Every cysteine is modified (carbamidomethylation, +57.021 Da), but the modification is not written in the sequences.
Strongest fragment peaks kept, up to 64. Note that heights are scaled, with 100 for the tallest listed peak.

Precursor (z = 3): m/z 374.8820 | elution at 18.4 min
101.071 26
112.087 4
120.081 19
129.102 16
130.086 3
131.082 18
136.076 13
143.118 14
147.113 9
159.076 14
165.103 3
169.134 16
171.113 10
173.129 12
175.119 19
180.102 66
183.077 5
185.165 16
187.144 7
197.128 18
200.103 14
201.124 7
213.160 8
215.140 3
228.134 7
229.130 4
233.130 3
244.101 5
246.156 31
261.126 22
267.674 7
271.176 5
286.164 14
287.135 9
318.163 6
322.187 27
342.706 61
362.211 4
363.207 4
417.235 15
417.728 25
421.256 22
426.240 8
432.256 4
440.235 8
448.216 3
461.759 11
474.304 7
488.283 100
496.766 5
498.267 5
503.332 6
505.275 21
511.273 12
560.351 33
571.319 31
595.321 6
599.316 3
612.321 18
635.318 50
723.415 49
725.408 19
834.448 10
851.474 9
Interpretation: VAAGVLTAGHAR - probable
Mods: none
Chemical formula: C48H83N17O14
Precursor mass error: -5.7 ppm
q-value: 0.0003
Measured neutral mass: 1121.624 Da
Residues whose order the peaks leave open: V1-A2, A3-V5, G9-H10
Assignments: 175.119 -> y1 | 246.156 -> y2 | 440.235 -> y4 | 511.273 -> y5 | 612.321 -> y6 | 725.408 -> y7 | 363.207 -> y7++ | 171.113 -> b2 | 229.130 -> y2-NH3 | 143.118 -> a2 | 112.087 -> imm(R-NH3)

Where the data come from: The sample was digested using trypsin. Instrument used: Orbitrap Exploris 480. Fragmentation used: HCD.